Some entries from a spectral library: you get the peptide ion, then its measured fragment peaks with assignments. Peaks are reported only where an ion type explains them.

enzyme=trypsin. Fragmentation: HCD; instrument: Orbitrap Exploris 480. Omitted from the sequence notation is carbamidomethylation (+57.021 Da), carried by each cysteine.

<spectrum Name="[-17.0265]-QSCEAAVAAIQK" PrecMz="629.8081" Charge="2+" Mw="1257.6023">
<mz>900.515 771.473 700.434 559.181 530.329 488.144 459.292 388.255 361.116 359.102 341.091 290.080 275.171 262.085 258.144 257.160 242.150 199.071 181.061 147.113 133.043 129.102 102.055 101.071</mz>
<intensity>0.248 0.654 1.000 0.760 0.833 0.745 0.351 0.217 0.216 0.425 0.671 0.298 0.358 0.290 0.221 0.146 0.157 0.334 0.279 0.333 0.333 0.616 0.147 0.178</intensity>
<ann>"y9" "y8" "y7" "b5" "y5" "b4" "y4" "y3" "internal CEA" "b3" "b3-H2O" "internal CE" "y2" "internal CE-CO" "y2-NH3" "y2-H2O" "internal IQ" "b2" "b2-H2O" "y1" "immonium C(cam)" "y1-H2O" "immonium E" "immonium Q"</ann>
</spectrum>
P(correct): 99%

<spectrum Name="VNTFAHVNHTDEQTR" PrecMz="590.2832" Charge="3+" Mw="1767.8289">
<mz>1099.510 1000.443 886.402 835.386 826.877 826.382 778.365 769.858 769.361 749.341 727.841 654.306 648.294 618.789 584.274 557.260 550.259 533.267 519.245 315.166 214.118 197.092 186.124 175.119 120.081 110.071</mz>
<intensity>0.279 0.508 0.187 0.724 0.309 0.223 1.000 0.169 0.164 0.366 0.517 0.657 0.271 0.542 0.393 0.163 0.139 0.265 0.132 0.174 0.526 0.188 0.110 0.151 0.113 0.500</intensity>
<ann>"y9" "y8" "y7" "y14²⁺" "y14-NH3²⁺" "y14-H2O²⁺" "y13²⁺" "y13-NH3²⁺" "y13-H2O²⁺" "y6" "y12²⁺" "y11²⁺" "y5" "b11²⁺" "precursor-H2O³⁺" "y14³⁺" "y9²⁺" "b5" "y13³⁺" "b3" "b2" "b2-NH3" "a2" "y1" "immonium F" "immonium H"</ann>
</spectrum>
P(correct): 99%

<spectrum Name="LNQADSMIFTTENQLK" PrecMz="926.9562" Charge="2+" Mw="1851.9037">
<mz>1498.727 1497.724 1426.689 1311.658 1224.628 1093.587 980.504 833.435 804.891 804.388 760.330 743.303 732.388 631.343 542.256 502.297 427.230 356.193 339.165 315.128 314.144 243.108 228.134 147.113 129.102 101.071</mz>
<intensity>0.323 0.315 0.419 0.286 0.225 0.555 1.000 0.467 0.113 0.102 0.115 0.124 0.252 0.133 0.102 0.167 0.122 0.367 0.111 0.121 0.093 0.198 0.259 0.152 0.128 0.300</intensity>
<ann>"y13 M+1" "y13" "y12" "y11" "y10" "y9" "y8" "y7" "y14-H2O²⁺ M+1" "y14-H2O²⁺" "b7" "b7-NH3" "y6" "y5" "b5" "y4" "b4" "b3" "b3-NH3" "internal QAD" "internal NQA" "internal NQ" "b2" "y1" "y1-H2O" "immonium Q"</ann>
</spectrum>
P(correct): 99%